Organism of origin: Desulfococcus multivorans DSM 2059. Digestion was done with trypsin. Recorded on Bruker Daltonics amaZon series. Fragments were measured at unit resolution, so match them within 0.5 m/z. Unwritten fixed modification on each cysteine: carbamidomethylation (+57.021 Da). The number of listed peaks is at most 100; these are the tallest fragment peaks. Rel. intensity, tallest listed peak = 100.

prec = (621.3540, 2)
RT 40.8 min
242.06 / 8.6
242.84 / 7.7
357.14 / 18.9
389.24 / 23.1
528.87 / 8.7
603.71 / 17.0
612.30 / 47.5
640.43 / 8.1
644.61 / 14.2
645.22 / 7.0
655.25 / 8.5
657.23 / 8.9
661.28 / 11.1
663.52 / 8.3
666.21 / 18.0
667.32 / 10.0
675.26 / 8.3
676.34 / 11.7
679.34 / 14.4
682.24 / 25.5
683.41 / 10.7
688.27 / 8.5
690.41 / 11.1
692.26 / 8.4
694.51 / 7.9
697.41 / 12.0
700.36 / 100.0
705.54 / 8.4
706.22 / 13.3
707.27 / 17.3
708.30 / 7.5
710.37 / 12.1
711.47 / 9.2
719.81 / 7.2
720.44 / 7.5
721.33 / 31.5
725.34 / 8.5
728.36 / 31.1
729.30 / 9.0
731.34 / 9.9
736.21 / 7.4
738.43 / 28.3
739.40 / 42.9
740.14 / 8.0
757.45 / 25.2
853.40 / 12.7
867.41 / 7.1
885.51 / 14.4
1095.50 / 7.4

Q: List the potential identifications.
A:
1) LKDQGPVDLEK	almost certain, 99%

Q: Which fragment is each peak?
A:
* 700.36 = y6
* 612.30 = p-H2O++
* 739.40 = y7-H2O
* 721.33 = b7-NH3
* 738.43 = b7
* 757.45 = y7
* 389.24 = y3
* 357.14 = b3
* 885.51 = y8
* 853.40 = b8
* 242.06 = b2
* 720.44 = b7-H2O
* 1095.50 = b10
* 867.41 = y8-H2O

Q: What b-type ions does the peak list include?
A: b2, b3, b7, b8 and b10.

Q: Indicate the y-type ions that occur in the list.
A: y3, y6, y7 and y8.